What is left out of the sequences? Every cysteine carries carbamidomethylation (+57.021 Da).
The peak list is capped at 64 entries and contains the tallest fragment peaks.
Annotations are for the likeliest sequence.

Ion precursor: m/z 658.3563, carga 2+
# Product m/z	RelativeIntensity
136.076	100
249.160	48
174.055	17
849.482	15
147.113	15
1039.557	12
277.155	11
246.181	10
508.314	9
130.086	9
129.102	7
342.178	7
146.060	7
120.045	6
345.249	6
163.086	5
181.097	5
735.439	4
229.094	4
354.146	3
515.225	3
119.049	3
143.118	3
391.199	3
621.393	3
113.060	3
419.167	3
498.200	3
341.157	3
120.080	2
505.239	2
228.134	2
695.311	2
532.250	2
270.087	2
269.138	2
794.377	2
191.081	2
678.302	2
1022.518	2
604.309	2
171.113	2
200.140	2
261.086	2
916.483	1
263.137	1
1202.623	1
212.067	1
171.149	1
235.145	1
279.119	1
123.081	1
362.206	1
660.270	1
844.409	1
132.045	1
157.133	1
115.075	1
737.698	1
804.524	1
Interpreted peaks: 147.113 is y1 +K, 246.181 is y2 +V, 345.249 is y3 +V, 508.314 is y4 +Y, 621.393 is y5 +L, 735.439 is y6 +N, 849.482 is y7 +N, 1039.557 is y8 +W(kyn), 1202.623 is y9 +Y, 277.155 is b2 +LY, 695.311 is b5 +W(kyn)NN, 129.102 is y1-H2O, 130.086 is y1-NH3, 249.160 is a2, 200.140 is NL-CO internal, 228.134 is NL internal, 229.094 is NN internal, 235.145 is YV-CO internal, 263.137 is YV internal, 342.178 is NNL internal, 354.146 is YW(kyn) internal, 362.206 is YVV internal, 391.199 is NLY internal, 419.167 is W(kyn)NN internal, 505.239 is NNLY internal, 532.250 is W(kyn)NNL internal, 136.076 is Imm-Y
Sequences that fit:
- LYW(kyn)NNLYVVK [good]
Molecular formula: C64H94N14O16; Precursor error: +0.6 ppm; Share of listed intensity explained: 76%; Protein match: Phycobiliprotein ApcE (apcE, P28035); Protein's organism: Synechococcus sp.; Neutral mass: 1314.698 Da

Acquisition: Organism(s): Synechococcus elongatus PCC 7942 = FACHB-805. Recorded for this sample: strain: PCC 7942; material: cells; genotype: sucrose export strain (CscB-SPS); extract: streptavidin-enriched biotinylated proteins; comparison: CikB-APEX2 bait versus parent strain without fusion. The proteins underwent trypsin digestion. For these measurements the instrument was Q Exactive. These are deconvoluted peaks, so an ion of higher charge, the precursor included, can appear at its 1+ m/z.